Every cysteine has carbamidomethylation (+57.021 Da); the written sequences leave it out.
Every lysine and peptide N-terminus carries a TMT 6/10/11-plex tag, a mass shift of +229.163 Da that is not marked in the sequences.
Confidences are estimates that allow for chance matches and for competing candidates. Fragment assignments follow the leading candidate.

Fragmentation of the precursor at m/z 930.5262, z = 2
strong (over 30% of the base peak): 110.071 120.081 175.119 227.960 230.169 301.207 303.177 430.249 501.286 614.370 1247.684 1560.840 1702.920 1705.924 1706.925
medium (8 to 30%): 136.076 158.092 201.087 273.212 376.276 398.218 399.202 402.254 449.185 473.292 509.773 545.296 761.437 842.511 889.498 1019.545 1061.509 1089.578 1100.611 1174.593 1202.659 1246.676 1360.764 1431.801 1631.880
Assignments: whole tag = 230.17, b3 = 501.29, b4 = 614.37, immonium F = 120.08, b2 = 430.25, y1 = 175.12, b1 = 301.21, y3 = 303.18, y8 = 842.51, b8 = 1089.58, a1 = 273.21, y11 = 1246.68, a2 = 402.25, a3 = 473.29, b6 = 889.50, y1-17 = 158.09, int(EA) = 201.09, b5 = 761.44, b9 = 1202.66
Match: AEAIFQEALILEAGR (0.99)
Modifications: only the fixed ones
Chemical formula: C81[13C]4H139N20[15N]O25
Monoisotopic mass: 1859.0356 Da
Error: +1.2 ppm
Intensity explained: 57%
Cleavages seen: 11 of 14
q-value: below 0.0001
Species: Drosophila melanogaster
Residues the ladder does not order: I10-E12, A13-G14

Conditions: The analysed material came from Drosophila melanogaster. Sample details: material: embryos; time: 18-24 h after egg laying; extract: anti-HA immunoprecipitation; mixed conditions: BRWD3-HA IP and Oregon-R control IP, 3 replicates each. The digestion used trypsin. For these measurements the instrument was Orbitrap Fusion and fragmentation was done by HCD.